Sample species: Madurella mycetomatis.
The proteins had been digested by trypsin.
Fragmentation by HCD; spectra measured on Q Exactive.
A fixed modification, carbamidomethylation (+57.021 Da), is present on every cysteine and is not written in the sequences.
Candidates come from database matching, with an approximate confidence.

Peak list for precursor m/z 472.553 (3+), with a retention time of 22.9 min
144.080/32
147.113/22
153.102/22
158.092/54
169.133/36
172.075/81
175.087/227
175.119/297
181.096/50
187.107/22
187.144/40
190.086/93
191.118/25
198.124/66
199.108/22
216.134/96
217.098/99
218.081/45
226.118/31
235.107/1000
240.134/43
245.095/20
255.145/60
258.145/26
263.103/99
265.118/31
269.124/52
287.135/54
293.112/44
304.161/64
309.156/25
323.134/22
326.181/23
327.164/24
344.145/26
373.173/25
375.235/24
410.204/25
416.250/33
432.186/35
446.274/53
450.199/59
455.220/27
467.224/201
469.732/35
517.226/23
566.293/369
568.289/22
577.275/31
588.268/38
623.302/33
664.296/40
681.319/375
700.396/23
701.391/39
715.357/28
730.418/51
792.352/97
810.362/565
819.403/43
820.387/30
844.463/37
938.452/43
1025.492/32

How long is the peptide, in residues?
12 residues long.

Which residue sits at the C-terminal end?
Arginine, i.e. R.

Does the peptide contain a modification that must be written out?
None to report.

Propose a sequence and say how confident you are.
DFAGSKEDVYER [99%]

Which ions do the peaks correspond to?
175.12	y1
304.16	y2
467.22	y3
566.29	y4
681.32	y5
810.36	y6
938.45	y7
469.73	y7^2
1025.49	y8
577.28	y10^2
263.10	b2
158.09	y1-NH3
287.14	y2-NH3
450.20	y3-NH3
664.30	y5-NH3
792.35	y6-H2O
245.10	b2-H2O
235.11	a2
198.12	internal SK-H2O
216.13	internal SK
240.13	internal KE-H2O
258.15	internal KE
265.12	internal YE-CO
293.11	internal YE
344.15	internal EDV
373.17	internal KED

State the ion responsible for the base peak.
m/z 235.107: a2, the first 2 residues (DF), charge 1+, minus CO.

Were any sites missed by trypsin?
1, on the C-terminal side of K6.

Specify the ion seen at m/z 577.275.
The ion y10^2 accounts for m/z 577.275: the last 10 residues (AGSKEDVYER), charge 2+.